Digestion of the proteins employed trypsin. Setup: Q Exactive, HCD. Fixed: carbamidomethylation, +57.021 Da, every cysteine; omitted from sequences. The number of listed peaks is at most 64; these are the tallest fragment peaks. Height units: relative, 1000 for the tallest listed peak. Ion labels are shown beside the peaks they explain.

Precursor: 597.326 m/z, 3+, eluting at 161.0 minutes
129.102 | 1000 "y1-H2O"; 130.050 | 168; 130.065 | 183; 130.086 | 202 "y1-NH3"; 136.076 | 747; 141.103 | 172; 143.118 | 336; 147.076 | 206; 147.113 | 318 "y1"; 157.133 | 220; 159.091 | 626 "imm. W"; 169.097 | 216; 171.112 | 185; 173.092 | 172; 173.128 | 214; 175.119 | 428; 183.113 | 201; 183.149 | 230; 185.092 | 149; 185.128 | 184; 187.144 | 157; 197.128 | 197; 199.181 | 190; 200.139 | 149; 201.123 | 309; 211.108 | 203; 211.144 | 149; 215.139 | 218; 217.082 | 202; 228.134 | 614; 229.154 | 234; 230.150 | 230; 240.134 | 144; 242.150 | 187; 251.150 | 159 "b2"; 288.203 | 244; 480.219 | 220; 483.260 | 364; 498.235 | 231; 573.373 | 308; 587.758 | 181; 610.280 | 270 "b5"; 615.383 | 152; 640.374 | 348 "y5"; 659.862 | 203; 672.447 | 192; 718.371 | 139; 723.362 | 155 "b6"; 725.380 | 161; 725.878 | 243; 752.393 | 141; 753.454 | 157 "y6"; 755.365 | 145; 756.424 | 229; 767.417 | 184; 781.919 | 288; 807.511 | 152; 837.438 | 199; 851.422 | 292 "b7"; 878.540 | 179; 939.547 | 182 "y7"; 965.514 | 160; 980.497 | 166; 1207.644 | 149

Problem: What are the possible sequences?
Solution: HLTEELQWLLDHKK 99%

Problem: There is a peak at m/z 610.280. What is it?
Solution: The peak at m/z 610.280 is b5: the first 5 residues (HLTEE), charge 1+.

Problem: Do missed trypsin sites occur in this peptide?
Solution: Missed cleavage count: 1; located after K13.

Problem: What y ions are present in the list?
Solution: y1, y5, y6 and y7.

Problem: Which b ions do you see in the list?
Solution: b2, b5, b6 and b7.